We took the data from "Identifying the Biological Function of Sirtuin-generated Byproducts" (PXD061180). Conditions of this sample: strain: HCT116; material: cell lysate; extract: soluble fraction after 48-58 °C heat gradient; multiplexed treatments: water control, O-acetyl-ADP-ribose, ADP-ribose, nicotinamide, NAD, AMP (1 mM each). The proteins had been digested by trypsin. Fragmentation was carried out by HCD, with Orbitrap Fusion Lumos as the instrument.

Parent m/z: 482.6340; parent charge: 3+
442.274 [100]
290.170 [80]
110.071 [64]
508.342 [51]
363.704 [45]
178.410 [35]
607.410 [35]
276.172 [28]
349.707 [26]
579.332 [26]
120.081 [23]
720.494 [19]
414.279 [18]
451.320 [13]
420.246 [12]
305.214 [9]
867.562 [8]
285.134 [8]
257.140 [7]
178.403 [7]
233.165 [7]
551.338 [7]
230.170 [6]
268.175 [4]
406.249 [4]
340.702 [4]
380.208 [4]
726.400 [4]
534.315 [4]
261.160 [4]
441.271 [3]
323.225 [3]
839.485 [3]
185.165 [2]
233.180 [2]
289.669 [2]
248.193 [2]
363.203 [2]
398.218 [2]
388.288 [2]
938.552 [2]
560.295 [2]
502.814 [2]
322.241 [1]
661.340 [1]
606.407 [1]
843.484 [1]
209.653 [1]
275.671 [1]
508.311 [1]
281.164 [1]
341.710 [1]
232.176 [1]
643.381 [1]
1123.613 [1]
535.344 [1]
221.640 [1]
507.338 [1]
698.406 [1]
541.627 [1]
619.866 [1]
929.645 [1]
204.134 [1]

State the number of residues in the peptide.
Residues: 7.

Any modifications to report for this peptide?
Yes. Reportable: a TMTpro tag on the N-terminus and a TMTpro tag on K7.

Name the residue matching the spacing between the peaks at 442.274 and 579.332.
The spacing comes out at 137.058. That corresponds to histidine (H), residue mass 137.059.

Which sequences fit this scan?
[TMTpro]-HHFLVGK[TMTpro] [almost certain, 99%]

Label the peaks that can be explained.
imm H: 110.071
imm F: 120.081
b1++: 221.640
internal FL-CO: 233.165
internal HF-CO: 257.140
internal FL: 261.160
b2-H2O++: 281.164
internal HF: 285.134
b2++: 290.170
intact tag: 305.214
b3++: 363.704
internal HFL: 398.218
a1: 414.279
b4++: 420.246
b1: 442.274
y1: 451.320
y6++: 502.814
y2: 508.342
a2: 551.338
b2: 579.332
y3: 607.410
a3: 698.406
y4: 720.494
b3: 726.400
b4: 839.485
y5: 867.562
b5: 938.552